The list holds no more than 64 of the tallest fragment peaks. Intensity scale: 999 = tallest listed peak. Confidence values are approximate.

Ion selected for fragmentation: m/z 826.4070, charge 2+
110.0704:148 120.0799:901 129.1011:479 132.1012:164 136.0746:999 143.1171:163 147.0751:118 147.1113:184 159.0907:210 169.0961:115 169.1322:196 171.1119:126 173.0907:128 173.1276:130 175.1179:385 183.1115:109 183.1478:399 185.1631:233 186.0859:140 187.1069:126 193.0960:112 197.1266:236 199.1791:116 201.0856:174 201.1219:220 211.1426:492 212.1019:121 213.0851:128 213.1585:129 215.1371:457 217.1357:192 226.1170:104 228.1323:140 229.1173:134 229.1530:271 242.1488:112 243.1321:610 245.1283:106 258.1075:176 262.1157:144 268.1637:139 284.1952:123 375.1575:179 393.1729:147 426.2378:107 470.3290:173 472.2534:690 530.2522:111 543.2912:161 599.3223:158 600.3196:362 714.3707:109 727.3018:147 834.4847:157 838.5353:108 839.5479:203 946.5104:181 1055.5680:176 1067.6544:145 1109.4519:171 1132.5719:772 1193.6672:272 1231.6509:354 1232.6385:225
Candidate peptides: {"EAGYVGEDIESILTR": "25%", "EAGYVGEDIESLLTR": "25%"}
Leucine and isoleucine cannot be told apart here.
Precursor neutral mass: 1650.799 Da
Peaks accounted for, taking the likeliest candidate:
y1 +R: 175.1179
y8: 946.5104
y10 +GE: 1132.5719
y11 +V: 1231.6509
b2 +EA: 201.0856
b3 +G: 258.1075
a2: 173.0907
imm Y: 136.0746

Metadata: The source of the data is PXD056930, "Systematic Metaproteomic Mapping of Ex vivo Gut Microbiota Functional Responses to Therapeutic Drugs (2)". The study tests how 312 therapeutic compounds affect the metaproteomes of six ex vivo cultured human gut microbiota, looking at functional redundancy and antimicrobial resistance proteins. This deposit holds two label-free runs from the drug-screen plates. The sample: organism: human gut metagenome; material: feces (ex vivo cultured gut microbiota). Proteins were digested with trypsin. Acquired on Orbitrap Exploris 480 with HCD.